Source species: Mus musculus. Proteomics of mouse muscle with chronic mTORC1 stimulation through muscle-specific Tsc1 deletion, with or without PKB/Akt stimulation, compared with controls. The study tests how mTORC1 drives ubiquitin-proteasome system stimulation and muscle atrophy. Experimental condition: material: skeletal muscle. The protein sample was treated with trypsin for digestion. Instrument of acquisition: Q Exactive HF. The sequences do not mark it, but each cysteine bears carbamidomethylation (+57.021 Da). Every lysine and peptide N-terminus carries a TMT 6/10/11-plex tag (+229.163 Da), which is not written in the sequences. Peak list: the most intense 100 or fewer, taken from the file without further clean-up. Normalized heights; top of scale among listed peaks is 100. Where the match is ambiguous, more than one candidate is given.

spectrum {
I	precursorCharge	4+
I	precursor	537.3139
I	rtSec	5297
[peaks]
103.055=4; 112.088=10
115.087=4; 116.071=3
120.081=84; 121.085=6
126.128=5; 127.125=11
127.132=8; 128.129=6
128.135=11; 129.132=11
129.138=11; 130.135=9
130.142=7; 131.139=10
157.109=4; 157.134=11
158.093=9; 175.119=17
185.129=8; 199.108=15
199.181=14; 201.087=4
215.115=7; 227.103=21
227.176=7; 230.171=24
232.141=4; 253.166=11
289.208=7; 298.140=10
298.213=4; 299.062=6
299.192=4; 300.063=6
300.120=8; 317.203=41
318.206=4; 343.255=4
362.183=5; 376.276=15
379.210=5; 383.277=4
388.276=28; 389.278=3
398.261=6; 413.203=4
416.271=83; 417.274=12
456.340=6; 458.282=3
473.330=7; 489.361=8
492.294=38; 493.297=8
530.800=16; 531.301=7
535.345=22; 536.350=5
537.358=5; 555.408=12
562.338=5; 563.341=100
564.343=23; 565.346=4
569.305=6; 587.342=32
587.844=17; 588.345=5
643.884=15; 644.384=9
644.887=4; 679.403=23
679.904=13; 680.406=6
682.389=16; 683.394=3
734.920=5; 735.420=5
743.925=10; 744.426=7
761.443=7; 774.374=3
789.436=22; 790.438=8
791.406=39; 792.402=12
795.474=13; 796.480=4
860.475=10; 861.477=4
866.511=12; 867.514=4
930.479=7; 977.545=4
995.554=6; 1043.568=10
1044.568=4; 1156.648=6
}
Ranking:
- SVFPEAIIIRPSDIFGR - secure
Modified residues: only the fixed ones
Elemental formula: C97[13C]4H161N24[15N]O26
Error: +5.4 ppm
Share of listed intensity explained: 86%
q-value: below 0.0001
From protein: NADH dehydrogenase [ubiquinone] 1 alpha subcomplex subunit 9, mitochondrial (Ndufa9, Q9DC69)
Organism: Mus musculus
Order not shown by the fragments: I9-R10, P11-D13
Annotated peaks:
175.119  y1
232.141  y2
379.210  y3
492.294  y4
791.406  y7
530.800  y9++
587.342  y10++
643.884  y11++
679.403  y12++
743.925  y13++
317.203  b1
416.271  b2
563.341  b3
789.436  b5
860.475  b6
157.109  y1-H2O
158.093  y1-NH3
215.115  y2-NH3
362.183  y3-NH3
774.374  y7-NH3
930.479  y8-NH3
1043.568  y9-NH3
1156.648  y10-NH3
734.920  y13-H2O++
398.261  b2-H2O
289.208  a1
388.276  a2
535.345  a3
761.443  a5
157.134  internal AI-CO
185.129  internal AI
199.108  internal PE-CO
199.181  internal II-CO
201.087  internal EA
227.103  internal PE
227.176  internal II
298.140  internal PEA
298.213  internal AII
300.120  internal PSD
383.277  internal IIR
413.203  internal PSDI
112.088  imm. R-NH3
120.081  imm. F
230.171  whole tag
126.128  reporter ion
127.125  reporter ion
127.132  reporter ion
128.129  reporter ion
128.135  reporter ion
129.132  reporter ion
129.138  reporter ion
130.135  reporter ion
130.142  reporter ion
131.139  reporter ion
121.085  imm. F isotope
318.206  b1 isotope
389.278  a2 isotope
417.274  b2 isotope
493.297  y4 isotope
531.301  y9++ isotope
536.350  a3 isotope
564.343  b3 isotope
565.346  b3 2nd isotope
587.844  y10++ isotope
588.345  y10++ 2nd isotope
644.384  y11++ isotope
644.887  y11++ 2nd isotope
679.904  y12++ isotope
680.406  y12++ 2nd isotope
735.420  y13-H2O++ isotope
744.426  y13++ isotope
790.438  b5 isotope
792.402  y7 isotope
861.477  b6 isotope
1044.568  y9-NH3 isotope